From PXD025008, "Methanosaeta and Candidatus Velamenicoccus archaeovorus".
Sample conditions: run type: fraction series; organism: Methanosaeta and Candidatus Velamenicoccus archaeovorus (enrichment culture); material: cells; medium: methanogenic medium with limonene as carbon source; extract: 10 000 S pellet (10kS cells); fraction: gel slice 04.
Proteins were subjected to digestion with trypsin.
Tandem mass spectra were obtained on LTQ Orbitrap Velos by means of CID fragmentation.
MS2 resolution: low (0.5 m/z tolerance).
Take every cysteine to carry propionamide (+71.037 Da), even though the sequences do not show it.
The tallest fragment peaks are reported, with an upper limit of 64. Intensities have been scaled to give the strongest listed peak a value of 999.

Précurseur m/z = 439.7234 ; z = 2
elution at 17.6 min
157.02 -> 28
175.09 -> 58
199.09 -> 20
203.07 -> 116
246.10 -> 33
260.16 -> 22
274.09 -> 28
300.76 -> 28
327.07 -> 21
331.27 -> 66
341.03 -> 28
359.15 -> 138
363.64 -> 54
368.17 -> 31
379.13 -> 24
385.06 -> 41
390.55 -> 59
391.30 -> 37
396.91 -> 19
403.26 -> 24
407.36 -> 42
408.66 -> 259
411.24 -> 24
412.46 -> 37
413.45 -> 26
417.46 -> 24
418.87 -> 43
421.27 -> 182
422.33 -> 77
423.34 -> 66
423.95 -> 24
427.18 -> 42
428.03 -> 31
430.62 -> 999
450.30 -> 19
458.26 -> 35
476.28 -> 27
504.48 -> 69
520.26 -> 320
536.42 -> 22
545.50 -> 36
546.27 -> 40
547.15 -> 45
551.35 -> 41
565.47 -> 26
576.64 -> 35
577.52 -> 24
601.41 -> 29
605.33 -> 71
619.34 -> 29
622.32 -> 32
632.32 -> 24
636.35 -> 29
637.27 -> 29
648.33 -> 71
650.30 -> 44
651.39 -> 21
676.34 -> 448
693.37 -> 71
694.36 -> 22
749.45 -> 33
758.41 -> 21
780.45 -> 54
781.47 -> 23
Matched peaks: 421.27 y3 +MDR, 520.26 y4 +V, 619.34 y5 +V, 676.34 y6 +G, 203.07 b2 +TT, 260.16 b3 +G, 359.15 b4 +V, 458.26 b5 +V, 430.62 prec-18^2
Candidate: TTGVVMDR (prob. 0.99)
Molecular formula: C35H63N11O13S
Monoisotopic mass: 877.4328 Da
Precursor mass error: -0.6 ppm
Matched intensity: 50%
Bond coverage: 4 of 7
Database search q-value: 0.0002
Measured neutral mass: 877.432 Da
Stretches of unproven order: M6-R8